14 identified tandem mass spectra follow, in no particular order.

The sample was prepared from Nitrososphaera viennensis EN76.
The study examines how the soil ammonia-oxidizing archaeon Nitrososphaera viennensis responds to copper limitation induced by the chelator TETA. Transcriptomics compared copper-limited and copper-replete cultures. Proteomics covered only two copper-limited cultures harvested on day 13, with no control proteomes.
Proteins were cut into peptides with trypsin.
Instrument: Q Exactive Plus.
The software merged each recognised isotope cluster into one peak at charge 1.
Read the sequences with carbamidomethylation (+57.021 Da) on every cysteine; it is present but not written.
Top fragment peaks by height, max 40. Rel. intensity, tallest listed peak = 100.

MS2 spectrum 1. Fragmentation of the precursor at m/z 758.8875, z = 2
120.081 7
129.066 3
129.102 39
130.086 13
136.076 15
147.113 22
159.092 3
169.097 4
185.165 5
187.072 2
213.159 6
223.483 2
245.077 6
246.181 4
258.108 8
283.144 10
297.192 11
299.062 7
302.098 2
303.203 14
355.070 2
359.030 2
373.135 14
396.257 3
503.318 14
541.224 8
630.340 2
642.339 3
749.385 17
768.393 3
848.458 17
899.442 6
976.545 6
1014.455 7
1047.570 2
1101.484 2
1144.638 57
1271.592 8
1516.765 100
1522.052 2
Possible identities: {"AGEDPAKVMDSLGVK": "99%"}
Chemical formula: C64H109N17O23S
Mass error: +0.1 ppm
Protein match: DNA-directed RNA polymerase subunit Rpo10 (rpoN, A0A060HQJ5)
Assignments:
129.066 b2
129.102 y1-H2O
130.086 y1-NH3
147.113 y1
169.097 internal PA
187.072 internal GE
245.077 internal ED
246.181 y2
258.108 b3
297.192 internal PAK
302.098 internal GED
303.203 y3
373.135 b4
396.257 internal PAKV
503.318 y5
541.224 b6
630.340 y12^2
749.385 y7
768.393 b8
848.458 y8
976.545 y9
1014.455 b10
1101.484 b11
1144.638 y11
1271.592 b13
1516.765 p

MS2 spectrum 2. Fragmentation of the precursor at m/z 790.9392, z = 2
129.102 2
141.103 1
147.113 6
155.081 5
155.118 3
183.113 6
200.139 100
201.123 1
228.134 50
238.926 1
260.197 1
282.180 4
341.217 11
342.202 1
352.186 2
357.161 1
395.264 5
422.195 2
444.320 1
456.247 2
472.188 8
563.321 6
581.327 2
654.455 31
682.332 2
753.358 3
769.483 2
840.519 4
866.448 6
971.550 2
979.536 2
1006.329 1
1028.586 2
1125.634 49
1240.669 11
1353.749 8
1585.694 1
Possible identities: {"NILDPGMADPIALIK": "99%"}
Chemical formula: C71H121N17O21S
Mass error: -0.3 ppm
Protein match: DUF87 domain-containing protein (NVIE_016830, A0A060HKE9)
Assignments:
129.102 y1-H2O
147.113 y1
155.081 internal PG
200.139 a2
228.134 b2
260.197 y2
282.180 internal PIA
341.217 b3
342.202 internal ILD
357.161 internal PGMA
395.264 internal PIAL
444.320 y4
456.247 b4
472.188 internal PGMAD
563.321 y11^2
654.455 y6
769.483 y7
840.519 y8
971.550 y9
1028.586 y10
1125.634 y11
1240.669 y12
1353.749 y13

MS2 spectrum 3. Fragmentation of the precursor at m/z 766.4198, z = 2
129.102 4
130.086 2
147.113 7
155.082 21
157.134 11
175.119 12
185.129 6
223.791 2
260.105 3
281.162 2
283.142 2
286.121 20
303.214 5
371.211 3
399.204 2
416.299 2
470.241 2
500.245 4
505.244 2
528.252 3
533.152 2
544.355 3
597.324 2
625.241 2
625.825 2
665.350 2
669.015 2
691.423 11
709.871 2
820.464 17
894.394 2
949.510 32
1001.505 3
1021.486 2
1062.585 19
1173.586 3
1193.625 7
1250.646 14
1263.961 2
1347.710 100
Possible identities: {"IAPGMLEEFQIKR": "99%"}
Chemical formula: C69H114N18O19S
Mass error: +1.4 ppm
Protein match: DNA-directed RNA polymerase subunit beta (rpoB, A0A060HG39)
Assignments:
155.082 internal PG
157.134 a2
175.119 y1
185.129 b2
286.121 internal PGM
303.214 y2
399.204 internal PGML
416.299 y3
470.241 b5
544.355 y4
597.324 y9^2
625.825 y10^2
665.350 y11-H2O^2
691.423 y5
709.871 y12^2
820.464 y6
949.510 y7
1062.585 y8
1193.625 y9
1250.646 y10
1347.710 y11

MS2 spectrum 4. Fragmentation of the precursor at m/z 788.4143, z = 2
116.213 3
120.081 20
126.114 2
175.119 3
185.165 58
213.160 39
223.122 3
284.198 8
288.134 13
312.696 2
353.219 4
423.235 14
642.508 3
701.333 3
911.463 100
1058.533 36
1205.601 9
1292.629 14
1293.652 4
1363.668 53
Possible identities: {"VIASFFPLYDFTR": "99%"}
Chemical formula: C78H110N16O19
Mass error: +0.5 ppm
Protein match: Putative Zinc uptake transporter, substrate-binding protein (NVIE_021010, A0A060HTA0)
Assignments:
120.081 immonium F
175.119 y1
185.165 a2
213.160 b2
284.198 b3
353.219 b4-H2O
423.235 y3
701.333 y5
911.463 y7
1058.533 y8
1205.601 y9
1292.629 y10
1363.668 y11

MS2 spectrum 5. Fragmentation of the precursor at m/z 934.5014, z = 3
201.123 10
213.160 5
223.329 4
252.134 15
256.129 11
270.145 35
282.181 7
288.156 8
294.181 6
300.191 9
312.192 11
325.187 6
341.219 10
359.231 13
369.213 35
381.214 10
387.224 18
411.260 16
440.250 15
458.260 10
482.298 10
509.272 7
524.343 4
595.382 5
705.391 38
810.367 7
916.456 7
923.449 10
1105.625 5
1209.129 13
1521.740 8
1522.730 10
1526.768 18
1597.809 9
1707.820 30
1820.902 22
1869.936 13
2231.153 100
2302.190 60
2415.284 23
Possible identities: {"LSSVIAPTLVIWGDEDRMIPVQYAK": "99%"}
Chemical formula: C128H205N31O37S
Mass error: -0.3 ppm
Protein match: Putative alpha/beta hydrolase fold protein (NVIE_002500, A0A060HLJ6)
Assignments:
201.123 b2
213.160 internal VI
270.145 b3-H2O
282.181 internal IAP
288.156 b3
294.181 internal PTL-H2O
300.191 internal SVI
312.192 internal PTL
325.187 internal PVQ
359.231 a4
369.213 b4-H2O
381.214 y3
387.224 b4
411.260 internal PTLV
482.298 b5-H2O
509.272 y4
524.343 internal PTLVI
705.391 y6
1105.625 y9
1521.740 y13
1522.730 y13 M+1
1707.820 y14
1820.902 y15
2231.153 y19
2302.190 y20
2415.284 y21

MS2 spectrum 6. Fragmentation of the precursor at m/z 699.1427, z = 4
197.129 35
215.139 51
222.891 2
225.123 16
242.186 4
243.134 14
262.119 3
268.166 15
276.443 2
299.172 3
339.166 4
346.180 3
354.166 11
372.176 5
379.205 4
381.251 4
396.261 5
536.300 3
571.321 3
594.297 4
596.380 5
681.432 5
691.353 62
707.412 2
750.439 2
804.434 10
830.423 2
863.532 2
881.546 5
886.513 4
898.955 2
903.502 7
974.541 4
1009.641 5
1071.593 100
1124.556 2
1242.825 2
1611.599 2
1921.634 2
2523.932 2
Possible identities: {"EIEINDPGLKTAISLKPAVLPNTFGR": "90%"}
Chemical formula: C126H209N33O38
Mass error: -0.7 ppm
Protein match: Small ribosomal subunit protein uS7 (rps7, A0A060HG35)
Assignments:
215.139 a2
225.123 b2-H2O
242.186 internal LK
243.134 b2
268.166 internal PGL
346.180 y6^2
354.166 b3-H2O
372.176 b3
379.205 y3
381.251 internal PAVL
396.261 internal PGLK
536.300 y10^2
594.297 y5
691.353 y6
804.434 y7
903.502 y8
974.541 y9
1071.593 y10

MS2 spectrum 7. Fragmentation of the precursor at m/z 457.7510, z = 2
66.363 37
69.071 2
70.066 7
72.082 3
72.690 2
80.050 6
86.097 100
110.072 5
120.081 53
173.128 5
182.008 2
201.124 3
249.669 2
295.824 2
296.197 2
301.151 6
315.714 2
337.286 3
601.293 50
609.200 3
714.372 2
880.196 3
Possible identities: {"ISIPEAER": "90%"}
Chemical formula: C39H67N11O14
Mass error: +0.6 ppm
Protein match: SpoVT-AbrB domain-containing protein (NVIE_002490, A0A060HGI1)
Assignments:
70.066 immonium P
86.097 immonium L/I
173.128 a2
201.124 b2
296.197 b3-H2O
301.151 y5^2
601.293 y5
714.372 y6

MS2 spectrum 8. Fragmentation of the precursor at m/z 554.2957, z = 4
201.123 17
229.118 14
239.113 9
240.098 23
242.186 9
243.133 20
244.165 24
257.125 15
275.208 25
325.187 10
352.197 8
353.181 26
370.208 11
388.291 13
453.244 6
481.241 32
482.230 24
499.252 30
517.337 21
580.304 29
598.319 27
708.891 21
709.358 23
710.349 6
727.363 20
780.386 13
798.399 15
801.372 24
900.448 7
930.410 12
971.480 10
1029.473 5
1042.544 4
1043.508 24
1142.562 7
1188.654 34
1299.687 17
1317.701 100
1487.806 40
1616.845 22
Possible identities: {"QQLEVEAVETDRALDELKK": "99%"}
Chemical formula: C94H160N26O35
Mass error: -0.1 ppm
Protein match: Prefoldin subunit beta (pfdB, A0A060HM00)
Assignments:
201.123 internal EV-CO
229.118 internal EV
239.113 b2-H2O
240.098 b2-NH3
242.186 internal LK
243.133 internal LE
257.125 b2
275.208 y2
352.197 b3-H2O
353.181 b3-NH3
370.208 b3
388.291 y3
481.241 b4-H2O
482.230 b4-NH3
499.252 b4
517.337 y4
580.304 b5-H2O
598.319 b5
708.891 y12^2
709.358 b6-H2O
727.363 b6
780.386 b7-H2O
798.399 b7
1188.654 y10
1299.687 y11-H2O
1317.701 y11
1487.806 y13
1616.845 y14

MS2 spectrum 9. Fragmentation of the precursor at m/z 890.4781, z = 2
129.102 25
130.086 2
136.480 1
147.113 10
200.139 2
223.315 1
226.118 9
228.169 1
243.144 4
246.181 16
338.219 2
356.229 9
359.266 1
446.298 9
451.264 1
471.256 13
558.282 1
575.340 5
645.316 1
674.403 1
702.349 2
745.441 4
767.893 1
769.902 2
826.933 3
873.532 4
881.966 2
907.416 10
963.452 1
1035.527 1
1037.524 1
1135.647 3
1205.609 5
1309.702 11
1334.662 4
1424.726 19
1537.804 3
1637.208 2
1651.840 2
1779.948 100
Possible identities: {"KNIDSSFDKAVESIVK": "99%"}
Chemical formula: C78H130N20O27
Mass error: +0.1 ppm
Protein match: Uncharacterized protein (NVIE_018270, A0A060HSE2)
Assignments:
129.102 y1-H2O
130.086 y1-NH3
147.113 y1
200.139 internal KA
226.118 b2-NH3
228.169 y2-H2O
243.144 b2
246.181 y2
338.219 b3-H2O
356.229 b3
359.266 y3
446.298 y4
471.256 b4
558.282 b5
575.340 y5
645.316 b6
674.403 y6
702.349 b13-H2O^2
745.441 y7
767.893 b14^2
873.532 y8
881.966 p-NH3^2
907.416 b8
1035.527 b9
1135.647 y10
1205.609 b11
1309.702 y12
1334.662 b12
1424.726 y13
1537.804 y14
1651.840 y15
1779.948 p

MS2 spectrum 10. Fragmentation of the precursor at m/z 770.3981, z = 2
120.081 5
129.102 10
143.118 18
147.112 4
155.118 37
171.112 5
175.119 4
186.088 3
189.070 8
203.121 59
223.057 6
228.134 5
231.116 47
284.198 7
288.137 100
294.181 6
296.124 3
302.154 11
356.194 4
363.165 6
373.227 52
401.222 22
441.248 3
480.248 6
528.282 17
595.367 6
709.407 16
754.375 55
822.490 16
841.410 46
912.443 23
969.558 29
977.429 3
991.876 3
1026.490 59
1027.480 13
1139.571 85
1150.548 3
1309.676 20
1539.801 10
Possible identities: {"VMGIINASPESFFK": "99%"}
Chemical formula: C71H110N16O20S
Mass error: +0.9 ppm
Protein match: Putative dihydropteroate synthase (NVIE_023420, A0A060HSZ1)
Assignments:
120.081 immonium F
129.102 y1-H2O
143.118 internal GI-CO
147.112 y1
171.112 internal GI
186.088 internal NA
189.070 internal MG
203.121 a2
228.134 internal IN
231.116 b2
284.198 internal GII
288.137 b3
294.181 y2
302.154 internal MGI
373.227 a4
401.222 b4
441.248 y3
528.282 y4
754.375 y6
841.410 y7
912.443 y8
1026.490 y9
1139.571 y10
1309.676 y12

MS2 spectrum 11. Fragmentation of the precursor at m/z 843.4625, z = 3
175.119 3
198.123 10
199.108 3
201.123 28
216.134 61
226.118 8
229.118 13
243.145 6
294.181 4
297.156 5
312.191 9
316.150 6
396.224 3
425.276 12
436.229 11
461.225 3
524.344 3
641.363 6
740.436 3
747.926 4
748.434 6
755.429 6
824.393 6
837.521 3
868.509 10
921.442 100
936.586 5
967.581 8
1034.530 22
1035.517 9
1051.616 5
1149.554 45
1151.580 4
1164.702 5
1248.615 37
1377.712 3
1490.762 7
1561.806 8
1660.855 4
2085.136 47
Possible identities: {"DISKPTLIVANKVDLPTATDNFR": "99%"}
Chemical formula: C112H186N30O36
Mass error: +0.4 ppm
Protein match: Putative GTP binding protein (NVIE_006170, A0A060HHK9)
Assignments:
175.119 y1
198.123 internal SK-H2O
199.108 internal PT
201.123 a2
216.134 internal SK
229.118 b2
243.145 internal NK
294.181 internal PTL-H2O
312.191 internal PTL
316.150 b3
425.276 internal PTLI
436.229 y3
461.225 y8^2
524.344 internal PTLIV
747.926 b14^2
748.434 b14^2 M+1
755.429 b7
824.393 y7
868.509 b8
921.442 y8
967.581 b9
1034.530 y9
1149.554 y10
1248.615 y11
1490.762 y13
1561.806 y14
1660.855 y15
2085.136 y19

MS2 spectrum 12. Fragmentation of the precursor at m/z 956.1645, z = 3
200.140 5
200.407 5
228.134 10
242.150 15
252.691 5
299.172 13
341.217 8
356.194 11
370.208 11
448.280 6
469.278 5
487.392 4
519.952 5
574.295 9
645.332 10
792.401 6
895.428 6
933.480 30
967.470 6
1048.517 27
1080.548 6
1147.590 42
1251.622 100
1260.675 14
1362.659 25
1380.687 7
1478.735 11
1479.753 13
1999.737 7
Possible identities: {"LGQAFQFGAQVIQVQGNFDDALATSLK": "90%"}
Chemical formula: C129H200N34O40
Mass error: +1.9 ppm
Protein match: Threonine synthase (thrC1, A0A060HD60)
Assignments:
200.140 internal QV-CO
228.134 internal QV
242.150 internal IQ
299.172 b3
341.217 internal QVI
356.194 internal QVQ
370.208 b4
448.280 y4
469.278 internal QVIQ
645.332 b6
792.401 b7
933.480 y9
1048.517 b10
1080.548 y10
1147.590 b11
1251.622 y12
1260.675 b12
1362.659 y13-NH3
1478.735 y14

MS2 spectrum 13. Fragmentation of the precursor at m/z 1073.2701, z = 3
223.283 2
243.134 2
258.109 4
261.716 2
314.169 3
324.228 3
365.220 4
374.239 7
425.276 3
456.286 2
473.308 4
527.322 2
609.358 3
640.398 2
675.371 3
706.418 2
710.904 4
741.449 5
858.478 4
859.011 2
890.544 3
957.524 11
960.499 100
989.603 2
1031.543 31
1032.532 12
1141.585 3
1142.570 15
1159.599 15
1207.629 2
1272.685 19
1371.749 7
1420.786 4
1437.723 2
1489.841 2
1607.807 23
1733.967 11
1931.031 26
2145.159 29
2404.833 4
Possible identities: {"IKDIVATSEPAPVVLEAIVLQAPSTSDVNLK": "90%"}
Chemical formula: C144H245N35O47
Mass error: +0.9 ppm
Protein match: RPA-like protein (NVIE_024700, A0A060HJJ6)
Assignments:
243.134 internal LE
314.169 internal LEA
365.220 internal PAPV
374.239 y3
456.286 y4-NH3
473.308 y4
609.358 internal PVVLEA
640.398 b6
675.371 y6
710.904 b14^2
741.449 b7
858.478 b17-H2O^2
957.524 b9
960.499 y9
1031.543 y10
1141.585 y11-H2O
1142.570 y11-NH3
1159.599 y11
1272.685 y12
1371.749 y13
1733.967 b17

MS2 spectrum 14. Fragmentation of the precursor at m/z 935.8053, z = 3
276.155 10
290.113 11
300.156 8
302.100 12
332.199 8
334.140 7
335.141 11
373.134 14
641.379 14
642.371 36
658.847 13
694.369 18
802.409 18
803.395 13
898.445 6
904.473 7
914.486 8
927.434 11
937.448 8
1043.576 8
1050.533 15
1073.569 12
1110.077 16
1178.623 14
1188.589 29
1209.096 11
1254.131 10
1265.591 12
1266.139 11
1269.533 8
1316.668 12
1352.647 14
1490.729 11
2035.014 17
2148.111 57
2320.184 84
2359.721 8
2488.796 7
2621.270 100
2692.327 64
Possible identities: {"IADDATALYGNIRDSADRALGQELEK": "90%"}
Chemical formula: C118H193N35O44
Mass error: +0.0 ppm
Protein match: Uncharacterized protein (NVIE_000160, A0A060HEY9)
Assignments:
276.155 y2
300.156 b3
302.100 internal ADD
373.134 internal ADDA
658.847 y12^2
1043.576 y9
1110.077 y20^2
1209.096 b23^2
1316.668 y12
2035.014 y18
2148.111 y19
2320.184 y21
2621.270 y24
2692.327 y25